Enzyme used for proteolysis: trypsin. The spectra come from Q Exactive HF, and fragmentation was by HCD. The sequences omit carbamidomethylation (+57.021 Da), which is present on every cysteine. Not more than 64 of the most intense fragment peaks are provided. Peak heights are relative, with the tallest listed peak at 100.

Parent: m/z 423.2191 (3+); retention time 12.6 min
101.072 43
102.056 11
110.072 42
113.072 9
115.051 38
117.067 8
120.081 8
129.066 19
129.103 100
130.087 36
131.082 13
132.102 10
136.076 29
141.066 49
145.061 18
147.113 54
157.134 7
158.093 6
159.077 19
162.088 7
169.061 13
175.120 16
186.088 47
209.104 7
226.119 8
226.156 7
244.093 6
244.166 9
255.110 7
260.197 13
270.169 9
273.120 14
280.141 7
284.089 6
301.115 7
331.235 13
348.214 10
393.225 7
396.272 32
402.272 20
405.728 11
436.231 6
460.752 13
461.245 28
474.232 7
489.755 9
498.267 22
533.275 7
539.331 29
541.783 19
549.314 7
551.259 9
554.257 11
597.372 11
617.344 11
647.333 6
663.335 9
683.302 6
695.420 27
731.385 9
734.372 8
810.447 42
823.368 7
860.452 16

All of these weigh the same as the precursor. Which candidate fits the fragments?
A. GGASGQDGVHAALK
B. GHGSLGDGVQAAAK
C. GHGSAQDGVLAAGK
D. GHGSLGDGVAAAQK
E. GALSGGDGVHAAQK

Choice A, GGASGQDGVHAALK. In terms of matched b and y ions, the counts are 15 for A, 1 for B, 1 for C, 1 for D and 2 for E.

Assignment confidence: confident, 99%
Fragment matches:
101.07 immonium Q
110.07 immonium H
115.05 b2
117.07 internal SG-CO
129.07 internal GA
129.10 y1-H2O
130.09 y1-NH3
131.08 internal AS-CO
141.07 internal AS-H2O
145.06 internal SG
147.11 y1
158.09 a3
159.08 internal AS
186.09 b3
209.10 internal HA
244.09 internal QD
255.11 b4-H2O
260.20 y2
270.17 y5^2
273.12 b4
280.14 internal HAA
301.12 internal GQD
331.24 y3
348.21 y7^2
393.23 internal HAAL
402.27 y4
405.73 y8^2
460.75 y9-H2O^2
461.25 y9-NH3^2
489.76 y10-NH3^2
498.27 y10^2
533.28 y11-NH3^2
539.33 y5
541.78 y11^2
695.42 y7
810.45 y8